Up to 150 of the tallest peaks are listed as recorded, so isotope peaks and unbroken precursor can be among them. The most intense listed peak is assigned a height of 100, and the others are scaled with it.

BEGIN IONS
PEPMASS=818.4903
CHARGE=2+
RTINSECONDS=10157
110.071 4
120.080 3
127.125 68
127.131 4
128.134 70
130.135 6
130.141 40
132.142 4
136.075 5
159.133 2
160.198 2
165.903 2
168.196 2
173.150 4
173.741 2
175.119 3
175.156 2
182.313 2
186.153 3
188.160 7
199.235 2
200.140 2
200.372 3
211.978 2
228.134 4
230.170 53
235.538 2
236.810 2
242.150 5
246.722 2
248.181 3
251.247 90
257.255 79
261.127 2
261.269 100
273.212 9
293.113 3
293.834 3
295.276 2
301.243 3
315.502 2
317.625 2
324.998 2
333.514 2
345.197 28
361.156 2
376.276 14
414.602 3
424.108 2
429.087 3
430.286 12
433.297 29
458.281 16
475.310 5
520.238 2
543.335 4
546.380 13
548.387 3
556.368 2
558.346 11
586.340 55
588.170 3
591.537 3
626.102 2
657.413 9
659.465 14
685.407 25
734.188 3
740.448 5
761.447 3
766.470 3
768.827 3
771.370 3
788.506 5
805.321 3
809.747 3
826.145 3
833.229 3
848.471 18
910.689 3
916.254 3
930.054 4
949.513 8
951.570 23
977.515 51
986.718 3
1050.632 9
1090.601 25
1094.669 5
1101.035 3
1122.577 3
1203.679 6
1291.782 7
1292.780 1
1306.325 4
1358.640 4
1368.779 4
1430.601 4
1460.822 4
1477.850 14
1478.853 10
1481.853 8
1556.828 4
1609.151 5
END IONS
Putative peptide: [+229.1629]-DLQVYELIGK[+229.1629], very high
Modified residues: a TMT 6/10/11-plex tag on the N-terminus and a TMT 6/10/11-plex tag on K10; Chemical formula: C70[13C]8H128N14[15N]2O21; Calculated monoisotopic mass: 1634.9649 Da; Bond coverage: 9 of 9; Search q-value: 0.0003; Source protein: Tyrosine-protein kinase (MGAL_10B051733, A0A8B6C3T8); Measured neutral mass: 1634.966 Da
Peak assignments: 376.276 is y1 | 433.297 is y2 | 546.380 is y3 | 659.465 is y4 | 788.506 is y5 | 951.570 is y6 | 1050.632 is y7 | 1291.782 is y9 | 345.197 is b1 | 458.281 is b2 | 586.340 is b3 | 685.407 is b4 | 848.471 is b5 | 977.515 is b6 | 1090.601 is b7 | 1203.679 is b8 | 430.286 is a2 | 558.346 is a3 | 657.413 is a4 | 949.513 is a6 | 520.238 is int QVYE | 136.075 is imm. Y | 230.170 is intact tag | 127.125 is reporter | 127.131 is reporter | 128.134 is reporter | 130.135 is reporter | 130.141 is reporter | 1292.780 is y9 isotope

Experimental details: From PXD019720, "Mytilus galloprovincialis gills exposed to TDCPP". Source organism: Mytilus galloprovincialis. Sample conditions: run type: fraction series; material: gills; mixed conditions: control, solvent control (acetone) and TDCPP 10 µg/L at 7 and 28 days; extract: high pH reversed-phase peptide fraction; fraction: fraction 5. Peptides were generated by digestion with trypsin. MS used: LTQ Orbitrap Elite.